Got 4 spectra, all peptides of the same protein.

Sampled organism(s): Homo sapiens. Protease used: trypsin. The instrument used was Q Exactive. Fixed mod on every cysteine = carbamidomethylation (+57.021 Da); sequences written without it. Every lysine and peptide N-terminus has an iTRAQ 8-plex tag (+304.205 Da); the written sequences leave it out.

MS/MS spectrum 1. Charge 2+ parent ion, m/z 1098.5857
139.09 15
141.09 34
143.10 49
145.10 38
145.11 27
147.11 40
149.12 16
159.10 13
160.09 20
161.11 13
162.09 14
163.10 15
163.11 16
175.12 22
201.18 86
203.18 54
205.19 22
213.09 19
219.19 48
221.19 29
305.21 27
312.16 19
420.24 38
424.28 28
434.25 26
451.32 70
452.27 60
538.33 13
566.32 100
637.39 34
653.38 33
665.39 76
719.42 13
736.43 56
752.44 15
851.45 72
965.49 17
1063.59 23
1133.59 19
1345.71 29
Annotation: 451.32 y1 +K, 653.38 y3 +SD, 752.44 y4 +V, 1063.59 y7 +PDV, 1345.71 y11, 452.27 b1 +F, 566.32 b2 +N, 665.39 b3 +V, 736.43 b4 +A, 851.45 b5 +N[Deamidated], 965.49 b7 +GG, 1133.59 b9 +PA, 424.28 a1, 538.33 a2, 637.39 a3, 213.09 int(PD), 312.16 int(PDV), 305.21 tag ion
Sequence: FNVAN[Deamidated]GGPAPDVVSDK
Match probability: 0.99

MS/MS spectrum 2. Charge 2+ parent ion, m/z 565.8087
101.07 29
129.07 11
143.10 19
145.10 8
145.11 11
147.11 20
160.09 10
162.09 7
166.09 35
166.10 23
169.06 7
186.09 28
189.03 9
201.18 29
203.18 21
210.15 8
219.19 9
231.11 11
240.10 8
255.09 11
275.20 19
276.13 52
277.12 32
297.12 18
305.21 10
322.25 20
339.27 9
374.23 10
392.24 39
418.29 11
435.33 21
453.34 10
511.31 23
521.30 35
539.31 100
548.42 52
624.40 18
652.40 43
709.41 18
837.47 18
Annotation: 166.09 y1 +F, 392.24 b1 +S, 539.31 b2 +F, 652.40 b3 +I, 709.41 b4 +G, 837.47 b5 +Q, 276.13 y2-H2O, 277.12 y2-NH3, 521.30 b2-H2O, 511.31 a2, 624.40 a3, 186.09 int(GQ), 101.07 immonium Q
Sequence: SFIGQQF
Match probability: 0.99

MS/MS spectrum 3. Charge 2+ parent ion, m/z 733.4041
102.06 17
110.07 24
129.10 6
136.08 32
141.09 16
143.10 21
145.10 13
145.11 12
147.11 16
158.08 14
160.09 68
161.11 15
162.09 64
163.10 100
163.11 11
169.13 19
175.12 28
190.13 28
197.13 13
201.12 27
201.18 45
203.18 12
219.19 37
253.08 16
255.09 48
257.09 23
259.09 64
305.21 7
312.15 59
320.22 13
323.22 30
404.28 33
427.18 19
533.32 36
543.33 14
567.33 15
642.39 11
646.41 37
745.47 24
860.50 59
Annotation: 404.28 b1 +V, 533.32 b2 +E, 646.41 b3 +I, 745.47 b4 +V, 860.50 b5 +D, 102.06 immonium E, 136.08 immonium Y
Sequence: VEIVDPVDIY
Match probability: 0.98

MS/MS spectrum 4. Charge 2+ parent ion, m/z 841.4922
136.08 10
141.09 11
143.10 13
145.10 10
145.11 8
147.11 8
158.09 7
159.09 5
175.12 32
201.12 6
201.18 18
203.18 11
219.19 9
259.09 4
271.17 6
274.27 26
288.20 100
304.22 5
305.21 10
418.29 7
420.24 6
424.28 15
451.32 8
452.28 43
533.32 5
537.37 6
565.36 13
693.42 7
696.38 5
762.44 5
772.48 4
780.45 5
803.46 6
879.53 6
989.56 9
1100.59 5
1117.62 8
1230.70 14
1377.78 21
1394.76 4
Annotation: 175.12 y1 +R, 288.20 y2 +L, 803.46 y7, 989.56 y9 +SV, 1117.62 y10 +Q, 1230.70 y11 +I, 452.28 b1 +F, 565.36 b2 +I, 693.42 b3 +Q, 780.45 b4 +S, 879.53 b5 +V, 1394.76 b10, 158.09 y1-NH3, 271.17 y2-NH3, 1100.59 y10-NH3, 762.44 b4-H2O, 424.28 a1, 537.37 a2, 201.12 int(LS)
Sequence: FIQSVLSSIDLR
Match probability: 0.99

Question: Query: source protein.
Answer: Phosphoglucomutase-like protein 5 (PGM5, Q15124).

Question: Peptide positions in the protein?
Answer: FIQSVLSSIDLR (44-55), FNVANGGPAPDVVSDK (136-151), VEIVDPVDIY (191-200), SFIGQQF (458-464).

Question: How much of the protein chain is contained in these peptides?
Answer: Of 567 residues, they cover 45 (8%).